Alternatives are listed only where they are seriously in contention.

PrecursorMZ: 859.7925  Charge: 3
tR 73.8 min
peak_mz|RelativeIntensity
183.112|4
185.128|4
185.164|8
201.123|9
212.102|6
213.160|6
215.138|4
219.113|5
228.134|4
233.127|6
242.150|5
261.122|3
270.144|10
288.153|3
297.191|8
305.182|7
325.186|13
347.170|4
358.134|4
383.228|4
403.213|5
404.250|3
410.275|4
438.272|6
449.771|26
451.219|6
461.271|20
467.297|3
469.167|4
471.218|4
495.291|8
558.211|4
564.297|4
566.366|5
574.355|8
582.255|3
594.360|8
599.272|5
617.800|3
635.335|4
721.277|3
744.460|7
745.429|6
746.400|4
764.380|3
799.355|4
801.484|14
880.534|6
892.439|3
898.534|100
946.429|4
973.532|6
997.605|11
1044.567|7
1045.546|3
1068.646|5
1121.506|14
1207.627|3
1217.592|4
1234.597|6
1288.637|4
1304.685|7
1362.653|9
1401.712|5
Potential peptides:
#1 ISSLYAEQNDLQFAVPGGLIGVGTK, probability 0.99
Formula: C116H185N29O37
Calculated mass: 2576.3486 Da
Mass error: +2.7 ppm
Matched intensity: 71%
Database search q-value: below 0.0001
Organism: Phaeodactylum tricornutum
Order not fixed by the main ion series: I1-S2, L4-Y5, N9-D10, G18-L19, G23-K25
Fragment annotation: 183.112 (b2-18); 201.123 (b2); 212.102 (internal-PGG); 219.113 (internal-FA); 228.134 (internal-GGL); 242.150 (internal-LQ); 270.144 (b3-18); 288.153 (b3); 305.182 (y3); 325.186 (internal-AVPG); 347.170 (internal-QFA); 358.134 (internal-QND); 383.228 (b4-18); 404.250 (y4); 438.272 (internal-PGGLI); 449.771 (y10(2+)); 451.219 (internal-SSLY); 461.271 (y5); 471.218 (internal-QNDL); 495.291 (internal-PGGLIG); 564.297 (b5); 574.355 (y6); 635.335 (b6); 744.460 (y8); 764.380 (b7); 801.484 (y9); 880.534 (y10-18); 892.439 (b8); 898.534 (y10); 997.605 (y11); 1068.646 (y12); 1121.506 (b10); 1234.597 (b11); 1362.653 (b12)

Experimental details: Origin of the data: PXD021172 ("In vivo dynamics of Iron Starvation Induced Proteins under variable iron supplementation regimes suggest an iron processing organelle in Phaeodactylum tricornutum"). The sample was obtained from Phaeodactylum tricornutum. The digesting enzyme was trypsin. Run on Q Exactive Plus.